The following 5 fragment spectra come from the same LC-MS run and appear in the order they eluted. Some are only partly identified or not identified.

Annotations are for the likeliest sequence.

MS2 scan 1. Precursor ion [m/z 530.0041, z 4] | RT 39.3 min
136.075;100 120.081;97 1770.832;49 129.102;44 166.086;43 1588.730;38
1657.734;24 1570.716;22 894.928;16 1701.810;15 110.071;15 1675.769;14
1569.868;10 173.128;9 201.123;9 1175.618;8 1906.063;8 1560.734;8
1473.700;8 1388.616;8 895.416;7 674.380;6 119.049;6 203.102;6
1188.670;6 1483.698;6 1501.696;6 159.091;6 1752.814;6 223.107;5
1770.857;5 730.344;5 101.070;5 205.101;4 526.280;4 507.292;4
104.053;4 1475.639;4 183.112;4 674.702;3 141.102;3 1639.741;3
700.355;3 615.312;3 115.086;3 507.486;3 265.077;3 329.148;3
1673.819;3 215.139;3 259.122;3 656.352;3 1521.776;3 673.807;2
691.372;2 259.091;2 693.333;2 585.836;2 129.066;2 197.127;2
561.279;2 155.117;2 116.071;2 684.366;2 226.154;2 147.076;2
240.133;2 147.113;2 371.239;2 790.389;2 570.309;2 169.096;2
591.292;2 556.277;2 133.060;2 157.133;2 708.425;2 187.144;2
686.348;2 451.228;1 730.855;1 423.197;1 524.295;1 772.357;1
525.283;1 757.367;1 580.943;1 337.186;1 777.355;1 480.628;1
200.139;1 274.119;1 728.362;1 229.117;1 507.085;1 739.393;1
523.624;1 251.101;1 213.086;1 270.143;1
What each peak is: -
Call: not identified

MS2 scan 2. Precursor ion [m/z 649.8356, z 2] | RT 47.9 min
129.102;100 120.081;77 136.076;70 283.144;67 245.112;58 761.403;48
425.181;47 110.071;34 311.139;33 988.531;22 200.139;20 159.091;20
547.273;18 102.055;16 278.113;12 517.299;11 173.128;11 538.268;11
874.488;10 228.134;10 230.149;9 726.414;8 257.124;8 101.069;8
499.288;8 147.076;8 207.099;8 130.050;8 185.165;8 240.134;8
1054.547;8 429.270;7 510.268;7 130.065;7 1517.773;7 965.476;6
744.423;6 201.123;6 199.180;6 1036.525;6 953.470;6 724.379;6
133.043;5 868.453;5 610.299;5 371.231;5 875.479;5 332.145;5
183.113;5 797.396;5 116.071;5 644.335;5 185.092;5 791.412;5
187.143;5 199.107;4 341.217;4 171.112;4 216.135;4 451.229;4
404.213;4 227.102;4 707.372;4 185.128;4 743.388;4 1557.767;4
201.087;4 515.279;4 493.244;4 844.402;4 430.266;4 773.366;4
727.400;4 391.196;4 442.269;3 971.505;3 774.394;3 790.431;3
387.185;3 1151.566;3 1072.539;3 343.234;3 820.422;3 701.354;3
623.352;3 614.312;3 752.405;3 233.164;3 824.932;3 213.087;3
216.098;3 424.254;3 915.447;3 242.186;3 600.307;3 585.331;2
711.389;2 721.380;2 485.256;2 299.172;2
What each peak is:
245.112 → y2 +PE
332.145 → y3 +S
547.273 → y5 +KS
761.403 → y7 +LT
874.488 → y8 +I
988.531 → y9 +N
311.139 → b2 +FY
425.181 → b3 +N
538.268 → b4 +I
752.405 → b6 +LT
1054.547 → b9 +KSS
130.050 → y1-H2O
227.102 → y2-H2O
743.388 → y7-H2O
971.505 → y9-NH3
283.144 → a2
510.268 → a4
185.092 → internal SP
200.139 → internal NI-CO
216.135 → internal KS
228.134 → internal NI
230.149 → internal TK
278.113 → internal YN
341.217 → internal NIL
343.234 → internal LTK
391.196 → internal YNI
404.213 → internal TKSS
430.266 → internal LTKS
442.269 → internal NILT
102.055 → immonium E
120.081 → immonium F
136.076 → immonium Y
Call: FYNILTKSSPE
Conf.: fairly high
Next best: nothing close

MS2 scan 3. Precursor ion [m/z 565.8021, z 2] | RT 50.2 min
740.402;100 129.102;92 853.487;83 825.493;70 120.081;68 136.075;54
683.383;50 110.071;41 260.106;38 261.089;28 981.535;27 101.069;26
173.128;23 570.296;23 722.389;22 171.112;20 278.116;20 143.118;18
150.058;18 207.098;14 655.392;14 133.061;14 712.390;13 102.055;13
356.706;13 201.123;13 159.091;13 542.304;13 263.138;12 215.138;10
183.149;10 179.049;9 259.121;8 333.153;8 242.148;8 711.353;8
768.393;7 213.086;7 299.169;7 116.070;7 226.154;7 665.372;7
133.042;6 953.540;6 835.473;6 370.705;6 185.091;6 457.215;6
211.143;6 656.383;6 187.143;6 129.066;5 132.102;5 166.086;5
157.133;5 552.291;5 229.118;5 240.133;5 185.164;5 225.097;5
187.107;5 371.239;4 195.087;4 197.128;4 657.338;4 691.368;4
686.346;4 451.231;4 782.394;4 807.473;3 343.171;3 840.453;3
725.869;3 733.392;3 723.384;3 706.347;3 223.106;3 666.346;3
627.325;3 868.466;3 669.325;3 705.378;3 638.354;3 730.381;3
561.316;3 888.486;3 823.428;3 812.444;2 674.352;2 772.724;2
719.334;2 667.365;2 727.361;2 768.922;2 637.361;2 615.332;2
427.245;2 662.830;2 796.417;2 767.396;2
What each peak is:
150.058 → y1 +M
278.116 → y2 +Q
343.171 → b3 +EGR
457.215 → b4 +N
570.296 → b5 +I
683.383 → b6 +I
740.402 → b7 +G
370.705 → b7++
853.487 → b8 +L
427.245 → b8++
981.535 → b9 +Q
260.106 → y2-H2O
261.089 → y2-NH3
552.291 → b5-H2O
665.372 → b6-H2O
722.389 → b7-H2O
723.384 → b7-NH3
835.473 → b8-H2O
102.055 → a1
542.304 → a5
825.493 → a8
299.169 → internal GLQ
Call: EGRNIIGLQM
Conf.: high
Next best: nothing close

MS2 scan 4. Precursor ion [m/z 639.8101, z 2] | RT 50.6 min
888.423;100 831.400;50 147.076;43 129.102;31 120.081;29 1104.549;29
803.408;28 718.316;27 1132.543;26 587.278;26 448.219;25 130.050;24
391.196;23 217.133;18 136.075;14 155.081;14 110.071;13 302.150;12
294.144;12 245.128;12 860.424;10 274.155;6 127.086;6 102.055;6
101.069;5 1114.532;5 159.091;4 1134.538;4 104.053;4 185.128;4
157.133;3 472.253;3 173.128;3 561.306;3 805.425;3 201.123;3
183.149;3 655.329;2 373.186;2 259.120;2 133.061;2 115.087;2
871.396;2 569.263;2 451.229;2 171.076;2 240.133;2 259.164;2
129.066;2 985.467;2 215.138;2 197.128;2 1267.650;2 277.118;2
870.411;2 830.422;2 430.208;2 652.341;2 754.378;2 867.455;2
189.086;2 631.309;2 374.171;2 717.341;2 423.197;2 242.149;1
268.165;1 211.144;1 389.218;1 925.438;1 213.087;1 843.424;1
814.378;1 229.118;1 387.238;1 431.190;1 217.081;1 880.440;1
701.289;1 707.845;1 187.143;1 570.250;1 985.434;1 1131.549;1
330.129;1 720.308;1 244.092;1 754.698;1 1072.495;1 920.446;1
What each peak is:
147.076 → y1 +Q
294.144 → y2 +F
391.196 → y3 +P
448.219 → y4 +G
561.306 → y5 +L
472.253 → b4
587.278 → b5 +D
718.316 → b6 +M
831.400 → b7 +L
888.423 → b8 +G
985.467 → b9 +P
1132.543 → b10 +F
129.066 → y1-H2O
130.050 → y1-NH3
277.118 → y2-NH3
373.186 → y3-H2O
374.171 → y3-NH3
430.208 → y4-H2O
431.190 → y4-NH3
569.263 → b5-H2O
570.250 → b5-NH3
701.289 → b6-NH3
814.378 → b7-NH3
870.411 → b8-H2O
871.396 → b8-NH3
1114.532 → b10-H2O
803.408 → a7
860.424 → a8
1104.549 → a10
127.086 → internal GP-CO
155.081 → internal GP
189.086 → internal SE-CO
217.081 → internal SE
217.133 → internal PF-CO
245.128 → internal PF
268.165 → internal LGP
302.150 → internal GPF
101.069 → immonium Q
102.055 → immonium E
104.053 → immonium M
120.081 → immonium F
Call: RVSEDMLGPFQ
Conf.: high
Next best: nothing close

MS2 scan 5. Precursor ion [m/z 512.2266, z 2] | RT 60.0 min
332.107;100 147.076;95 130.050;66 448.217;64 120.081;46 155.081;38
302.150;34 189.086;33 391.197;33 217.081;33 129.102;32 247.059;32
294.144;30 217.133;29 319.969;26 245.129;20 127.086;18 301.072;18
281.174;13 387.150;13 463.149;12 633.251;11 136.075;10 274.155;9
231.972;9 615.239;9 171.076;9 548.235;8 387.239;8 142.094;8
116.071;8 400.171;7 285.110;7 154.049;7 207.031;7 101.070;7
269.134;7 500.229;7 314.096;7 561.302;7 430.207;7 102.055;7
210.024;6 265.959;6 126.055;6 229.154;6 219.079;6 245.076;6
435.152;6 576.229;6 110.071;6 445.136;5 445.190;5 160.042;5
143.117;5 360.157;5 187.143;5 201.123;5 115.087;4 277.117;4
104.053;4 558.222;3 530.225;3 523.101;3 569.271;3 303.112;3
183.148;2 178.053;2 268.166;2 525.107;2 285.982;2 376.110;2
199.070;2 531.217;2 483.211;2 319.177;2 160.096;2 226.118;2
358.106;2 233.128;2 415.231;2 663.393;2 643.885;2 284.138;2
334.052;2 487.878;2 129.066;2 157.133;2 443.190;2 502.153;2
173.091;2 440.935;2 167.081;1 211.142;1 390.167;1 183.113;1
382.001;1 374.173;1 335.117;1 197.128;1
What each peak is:
147.076 → y1 +Q
294.144 → y2 +F
391.197 → y3 +P
448.217 → y4 +G
561.302 → y5 +L
217.081 → b2 +SE
332.107 → b3 +D
463.149 → b4 +M
576.229 → b5 +L
633.251 → b6 +G
129.066 → y1-H2O
130.050 → y1-NH3
277.117 → y2-NH3
374.173 → y3-NH3
430.207 → y4-H2O
199.070 → b2-H2O
314.096 → b3-H2O
445.136 → b4-H2O
558.222 → b5-H2O
615.239 → b6-H2O
189.086 → a2
435.152 → a4
548.235 → a5
127.086 → internal GP-CO
155.081 → internal GP
217.133 → internal PF-CO
245.076 → internal ED
245.129 → internal PF
268.166 → internal LGP
302.150 → internal GPF
360.157 → internal DML
415.231 → internal LGPF
101.070 → immonium Q
102.055 → immonium E
104.053 → immonium M
120.081 → immonium F
Call: SEDMLGPFQ
Conf.: high
Next best: nothing close

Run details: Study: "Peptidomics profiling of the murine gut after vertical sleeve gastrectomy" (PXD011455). The sample originates from Mus musculus. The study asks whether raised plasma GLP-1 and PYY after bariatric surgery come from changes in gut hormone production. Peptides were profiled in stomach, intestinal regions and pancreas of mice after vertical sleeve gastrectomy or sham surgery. Conditions of this sample: extract: 80% acetonitrile supernatant, HLB solid phase extraction, reduced and alkylated peptides. No protease step here; the peptides were measured undigested. Mass spectrometer used: Q Exactive.